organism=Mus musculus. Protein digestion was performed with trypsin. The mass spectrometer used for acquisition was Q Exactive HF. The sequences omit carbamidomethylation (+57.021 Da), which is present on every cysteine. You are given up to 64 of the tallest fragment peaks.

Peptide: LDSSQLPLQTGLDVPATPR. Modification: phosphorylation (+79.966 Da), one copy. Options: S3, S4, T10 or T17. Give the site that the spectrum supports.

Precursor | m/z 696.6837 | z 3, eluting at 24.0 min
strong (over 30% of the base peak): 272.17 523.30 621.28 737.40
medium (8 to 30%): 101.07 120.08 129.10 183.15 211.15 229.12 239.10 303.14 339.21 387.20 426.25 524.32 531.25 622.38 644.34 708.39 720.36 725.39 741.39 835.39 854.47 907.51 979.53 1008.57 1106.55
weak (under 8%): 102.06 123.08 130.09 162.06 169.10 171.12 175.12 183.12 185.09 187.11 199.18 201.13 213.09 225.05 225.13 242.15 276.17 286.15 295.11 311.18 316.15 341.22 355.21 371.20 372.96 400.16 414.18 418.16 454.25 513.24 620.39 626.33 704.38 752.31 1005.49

Compatible with y5 at 621.28, y6 at 720.36 and y7 at 835.39: T17. Not compatible: T10. y5 at 621.28, y6 at 720.36 and y7 at 835.39 can be matched with the modification on T17, but not with it on S4. T17 fits y5 at 621.28, y6 at 720.36 and y7 at 835.39; the alternative, S3, fails to. Localized to T17: LDSSQLPLQTGLDVPAT[Phospho]PR.

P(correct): 90%
Peak annotations: immonium Q at 101.07 | internal PA at 169.10 | internal GL at 171.12 | y1 at 175.12 | internal LP-CO at 183.15 | a2 at 201.13 | internal LP at 211.15 | b2 at 229.12 | internal QL at 242.15 | y2 at 272.17 | internal GLD at 286.15 | internal SSQ at 303.14 | b3 at 316.15 | internal QLP at 339.21 | y3-H3PO4 at 355.21 | internal TGLD at 387.20 | internal DSSQ at 418.16 | y4-H3PO4 at 426.25 | b5-H2O at 513.24 | y5-H3PO4 at 523.30 | b5 at 531.25 | y5 at 621.28 | y6-H3PO4 at 622.38 | b6-H2O at 626.33 | b6 at 644.34 | y6 at 720.36 | y7-H3PO4 at 737.40 | b7 at 741.39 | y7 at 835.39 | b8 at 854.47 | y9-H3PO4 at 907.51 | y9 at 1005.49 | y10-H3PO4 at 1008.57 | y10 at 1106.55